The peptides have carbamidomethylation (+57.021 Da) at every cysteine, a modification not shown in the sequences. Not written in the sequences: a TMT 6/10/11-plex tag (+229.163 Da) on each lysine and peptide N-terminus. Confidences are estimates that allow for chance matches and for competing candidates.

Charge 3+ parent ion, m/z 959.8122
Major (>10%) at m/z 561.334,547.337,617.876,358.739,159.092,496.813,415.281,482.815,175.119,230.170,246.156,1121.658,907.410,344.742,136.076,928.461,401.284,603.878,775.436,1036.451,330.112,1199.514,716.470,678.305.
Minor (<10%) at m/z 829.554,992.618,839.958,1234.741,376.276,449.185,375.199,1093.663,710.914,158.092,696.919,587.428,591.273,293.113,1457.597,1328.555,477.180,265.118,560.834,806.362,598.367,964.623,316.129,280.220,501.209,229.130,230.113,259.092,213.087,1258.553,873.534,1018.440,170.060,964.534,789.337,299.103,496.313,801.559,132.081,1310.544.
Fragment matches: 175.119: y1 | 246.156: y2 | 375.199: y3 | 591.273: y5 | 678.305: y6 | 806.362: y7 | 907.410: y8 | 1036.451: y9 | 1199.514: y10 | 1328.555: y11 | 1457.597: y12 | 587.428: b1 | 716.470: b2 | 358.739: b2++ | 829.554: b3 | 415.281: b3++ | 992.618: b4 | 496.813: b4++ | 1121.658: b5 | 561.334: b5++ | 1234.741: b6 | 617.876: b6++ | 710.914: b7++ | 775.436: b8++ | 839.958: b9++ | 158.092: y1-NH3 | 229.130: y2-NH3 | 789.337: y7-NH3 | 1018.440: y9-H2O | 1310.544: y11-H2O | 801.559: a3 | 964.623: a4 | 1093.663: a5 | 230.113: internal TQ | 259.092: internal EE | 265.118: internal YE-CO | 293.113: internal YE | 316.129: internal WE | 136.076: immonium Y | 159.092: immonium W | 230.170: intact tag
Putative peptide: KELYELWEEYETQSSEEAR [confident]
PTMs: only the fixed ones
Chemical formula: C122[13C]8H195N27[15N]2O44
Theoretical neutral mass: 2876.4122 Da
Mass error: +0.9 ppm
Intensity explained: 73%
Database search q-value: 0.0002
Species: Rattus norvegicus
Measured neutral mass: 2876.415 Da
Order taken from the database: S15-E16

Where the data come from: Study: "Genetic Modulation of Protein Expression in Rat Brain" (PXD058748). The sample was sourced from Rattus norvegicus. Conditions of this sample: material: whole brain. Proteolysis: trypsin. Note that the data were acquired on Orbitrap Fusion with HCD fragmentation.